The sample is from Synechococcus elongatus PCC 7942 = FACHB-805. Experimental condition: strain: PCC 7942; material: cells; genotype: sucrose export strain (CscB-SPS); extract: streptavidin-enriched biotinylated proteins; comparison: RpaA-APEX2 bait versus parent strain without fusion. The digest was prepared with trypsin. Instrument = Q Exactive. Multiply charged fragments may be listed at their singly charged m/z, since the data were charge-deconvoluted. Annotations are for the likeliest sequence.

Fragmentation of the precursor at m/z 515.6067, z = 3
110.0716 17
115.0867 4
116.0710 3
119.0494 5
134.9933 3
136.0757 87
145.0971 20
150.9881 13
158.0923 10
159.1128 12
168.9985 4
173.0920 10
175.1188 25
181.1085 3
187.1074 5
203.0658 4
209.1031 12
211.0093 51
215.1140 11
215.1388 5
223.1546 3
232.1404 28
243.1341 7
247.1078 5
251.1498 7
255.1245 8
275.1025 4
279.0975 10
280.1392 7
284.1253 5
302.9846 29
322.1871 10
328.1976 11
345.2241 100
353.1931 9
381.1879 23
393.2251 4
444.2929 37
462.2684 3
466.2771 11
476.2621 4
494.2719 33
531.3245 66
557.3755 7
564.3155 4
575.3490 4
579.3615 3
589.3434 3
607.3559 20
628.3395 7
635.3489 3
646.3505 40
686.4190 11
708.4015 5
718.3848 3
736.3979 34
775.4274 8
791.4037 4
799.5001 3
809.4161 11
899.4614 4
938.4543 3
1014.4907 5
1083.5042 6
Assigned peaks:
- H immonium, 110.0716
- Y immonium, 136.0757
- a2, 145.0971
- y1-NH3, 158.0923
- int. SV-CO, 159.1128
- b2, 173.0920
- y1, 175.1188
- int. AH-CO, 181.1085
- int. SV, 187.1074
- int. DS, 203.0658
- int. AH, 209.1031
- y2-NH3, 215.1140
- int. LE-CO, 215.1388
- int. HL-CO, 223.1546
- y2, 232.1404
- int. LE, 243.1341
- int. HL, 251.1498
- int. YD, 279.0975
- int. AAH, 280.1392
- int. AHL, 322.1871
- y3-NH3, 328.1976
- y3, 345.2241
- a4, 353.1931
- b4, 381.1879
- int. AAHL, 393.2251
- y4, 444.2929
- a5, 466.2771
- b5-H2O, 476.2621
- b5, 494.2719
- y5, 531.3245
- a6, 579.3615
- b6-H2O, 589.3434
- b6, 607.3559
- y6-H2O, 628.3395
- y6, 646.3505
- a7, 708.4015
- b7-H2O, 718.3848
- b7, 736.3979
- y7-H2O, 791.4037
- y7, 809.4161
- b8, 899.4614
- y8, 938.4543
- b9, 1014.4907
- b10-H2O, 1083.5042
What it could be:
- TAAHLLEYDSVLGR (99%)
Modifications: none
Formula: C68H109N19O22
Theoretical neutral mass: 1543.7995 Da
Neutral mass: 1543.798 Da